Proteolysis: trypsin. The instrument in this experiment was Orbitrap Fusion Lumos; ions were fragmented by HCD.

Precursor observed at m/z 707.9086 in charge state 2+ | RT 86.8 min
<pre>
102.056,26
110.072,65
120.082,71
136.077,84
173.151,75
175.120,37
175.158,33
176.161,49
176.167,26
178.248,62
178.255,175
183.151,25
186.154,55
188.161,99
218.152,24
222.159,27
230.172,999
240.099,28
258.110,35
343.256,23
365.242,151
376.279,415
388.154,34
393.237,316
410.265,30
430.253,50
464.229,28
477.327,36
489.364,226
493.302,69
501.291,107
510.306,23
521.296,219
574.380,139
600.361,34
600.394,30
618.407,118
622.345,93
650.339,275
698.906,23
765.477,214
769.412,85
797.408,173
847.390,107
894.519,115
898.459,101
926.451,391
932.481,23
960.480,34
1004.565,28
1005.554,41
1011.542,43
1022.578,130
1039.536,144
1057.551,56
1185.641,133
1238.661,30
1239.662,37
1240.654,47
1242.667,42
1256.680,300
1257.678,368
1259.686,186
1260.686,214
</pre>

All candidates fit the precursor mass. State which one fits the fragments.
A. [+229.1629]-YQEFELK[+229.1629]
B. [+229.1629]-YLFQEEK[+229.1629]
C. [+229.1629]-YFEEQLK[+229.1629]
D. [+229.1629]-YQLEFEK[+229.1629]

Answer: A
Matched b and y ions stand at 12 for A, 4 for B, 6 for C and 6 for D.

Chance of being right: 99%
Peaks accounted for: 102.056 = imm. E, 120.082 = imm. F, 136.077 = imm. Y, 230.172 = whole tag, 240.099 = int(QE-H2O), 258.110 = int(QE), 365.242 = a1, 376.279 = y1, 393.237 = b1, 489.364 = y2, 493.302 = a2, 521.296 = b2, 600.394 = y3-H2O, 618.407 = y3, 622.345 = a3, 650.339 = b3, 698.906 = parent-H2O²⁺, 765.477 = y4, 769.412 = a4, 797.408 = b4, 894.519 = y5, 898.459 = a5, 926.451 = b5, 1004.565 = y6-H2O, 1005.554 = y6-NH3, 1011.542 = a6, 1022.578 = y6, 1039.536 = b6